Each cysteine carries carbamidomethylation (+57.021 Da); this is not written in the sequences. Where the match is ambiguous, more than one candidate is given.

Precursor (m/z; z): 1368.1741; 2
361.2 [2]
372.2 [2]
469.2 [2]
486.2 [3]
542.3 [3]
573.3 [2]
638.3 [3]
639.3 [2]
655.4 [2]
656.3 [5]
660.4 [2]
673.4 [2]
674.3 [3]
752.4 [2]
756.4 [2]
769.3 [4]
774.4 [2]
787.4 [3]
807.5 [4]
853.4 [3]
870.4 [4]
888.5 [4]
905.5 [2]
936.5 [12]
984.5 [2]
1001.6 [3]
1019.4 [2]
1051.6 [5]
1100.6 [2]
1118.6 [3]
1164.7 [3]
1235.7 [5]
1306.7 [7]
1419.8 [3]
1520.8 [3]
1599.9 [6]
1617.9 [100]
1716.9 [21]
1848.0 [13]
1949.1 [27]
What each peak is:
m/z 361.2: y3
m/z 469.2: b4-NH3
m/z 486.2: b4
m/z 573.3: b5
m/z 656.3: b6-H2O
m/z 660.4: y6
m/z 674.3: b6
m/z 769.3: b7-H2O
m/z 787.4: b7
m/z 807.5: y7
m/z 870.4: b8-H2O
m/z 888.5: b8
m/z 936.5: y8
m/z 1001.6: b9-H2O
m/z 1019.4: b9
m/z 1051.6: y9
m/z 1100.6: b10-H2O
m/z 1118.6: b10
m/z 1164.7: y10
m/z 1235.7: y11
m/z 1306.7: y12
m/z 1419.8: y13
m/z 1520.8: y14
m/z 1599.9: y15-H2O
m/z 1617.9: y15
m/z 1716.9: y16
m/z 1848.0: y17
m/z 1949.1: y18
Assignment: NPNCSTITMVPTLAAIDEFGLESVR (0.99)
Modified residues: only the fixed ones
Formula: C117H191N31O40S2
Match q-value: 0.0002

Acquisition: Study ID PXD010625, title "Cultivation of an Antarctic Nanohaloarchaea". Recorded for this sample: run type: fraction series; organism: Candidatus Nanohaloarchaeum antarcticus with Halorubrum lacusprofundi (enrichment co-culture); material: cells (whole cell protein extract); extract: SDS-PAGE gel slice, in-gel trypsin digest; fraction: gel slice below 52 kDa. The digest was prepared with trypsin. The measurements were made on Orbitrap Fusion Lumos. The fragment scans are low resolution (about ±0.5 m/z).